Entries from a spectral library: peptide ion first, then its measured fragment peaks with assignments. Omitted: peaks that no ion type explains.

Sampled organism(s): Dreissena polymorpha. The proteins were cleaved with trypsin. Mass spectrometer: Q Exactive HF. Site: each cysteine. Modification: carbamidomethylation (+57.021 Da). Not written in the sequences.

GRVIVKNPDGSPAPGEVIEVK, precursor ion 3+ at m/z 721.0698
moz:169.097 i:192 ion:int(PA),
moz:185.092 i:81 ion:int(SP),
moz:213.088 i:125 ion:int(PD),
moz:214.130 i:79 ion:b2,
moz:243.135 i:83 ion:int(IE),
moz:246.180 i:382 ion:y2,
moz:284.123 i:275 ion:int(PGE),
moz:357.213 i:121 ion:y3-H2O,
moz:375.735 i:235 ion:b7-NH3 2+,
moz:383.192 i:272 ion:int(PGEV),
moz:426.282 i:210 ion:b4,
moz:435.752 i:247 ion:y8 2+,
moz:488.308 i:114 ion:y4,
moz:490.289 i:103 ion:b9 2+,
moz:497.355 i:88 ion:a5,
moz:525.353 i:586 ion:b5,
moz:562.318 i:108 ion:b11 2+,
moz:625.320 i:234 ion:int(PGEVIE),
moz:646.359 i:249 ion:b13 2+,
moz:653.449 i:405 ion:b6,
moz:750.470 i:125 ion:b7-NH3,
moz:767.491 i:451 ion:b7,
moz:787.920 i:315 ion:b16 2+,
moz:837.451 i:94 ion:b17 2+,
moz:870.493 i:1000 ion:y8,
moz:941.528 i:97 ion:y9,
moz:1038.583 i:624 ion:y10,
moz:1106.604 i:120 ion:b11-NH3,
moz:1123.610 i:165 ion:b11,
moz:1182.639 i:195 ion:y12,
moz:1291.711 i:240 ion:b13
Chance of being right: 99%

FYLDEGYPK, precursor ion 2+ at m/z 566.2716
moz:84.081 i:63 ion:immonium K-NH3,
moz:86.097 i:101 ion:immonium L/I,
moz:120.081 i:1000 ion:immonium F,
moz:129.102 i:116 ion:y1-H2O,
moz:130.086 i:16 ion:y1-NH3,
moz:136.076 i:849 ion:immonium Y,
moz:147.113 i:72 ion:y1,
moz:221.092 i:10 ion:int(GY),
moz:226.155 i:113 ion:y2-H2O,
moz:229.118 i:32 ion:int(LD),
moz:244.165 i:695 ion:y2,
moz:245.077 i:17 ion:int(DE),
moz:283.144 i:742 ion:a2,
moz:302.098 i:86 ion:int(DEG),
moz:311.138 i:153 ion:b2,
moz:350.135 i:11 ion:int(EGY),
moz:407.226 i:31 ion:y3,
moz:415.181 i:45 ion:int(LDEG),
moz:464.250 i:89 ion:y4,
moz:465.162 i:33 ion:int(DEGY),
moz:575.283 i:17 ion:y5-H2O,
moz:593.294 i:128 ion:y5,
moz:708.319 i:164 ion:y6,
moz:821.403 i:312 ion:y7,
moz:984.464 i:90 ion:y8
Chance of being right: 99%

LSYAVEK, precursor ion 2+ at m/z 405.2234
moz:72.081 i:164 ion:immonium V,
moz:84.045 i:78 ion:immonium E-H2O,
moz:84.081 i:179 ion:immonium K-NH3,
moz:86.097 i:1000 ion:immonium L/I,
moz:102.055 i:25 ion:immonium E,
moz:129.102 i:178 ion:y1-H2O,
moz:130.086 i:47 ion:y1-NH3,
moz:136.075 i:197 ion:immonium Y,
moz:143.117 i:22 ion:int(AV-CO),
moz:147.113 i:104 ion:y1,
moz:171.113 i:27 ion:int(AV),
moz:173.128 i:135 ion:a2,
moz:201.123 i:57 ion:b2,
moz:223.108 i:81 ion:int(SY-CO),
moz:235.108 i:61 ion:int(YA),
moz:251.102 i:61 ion:int(SY),
moz:258.144 i:123 ion:y2-H2O,
moz:276.155 i:117 ion:y2,
moz:322.139 i:108 ion:int(SYA),
moz:375.226 i:48 ion:y3,
moz:446.260 i:81 ion:y4,
moz:609.321 i:49 ion:y5,
moz:696.355 i:73 ion:y6
Chance of being right: 99%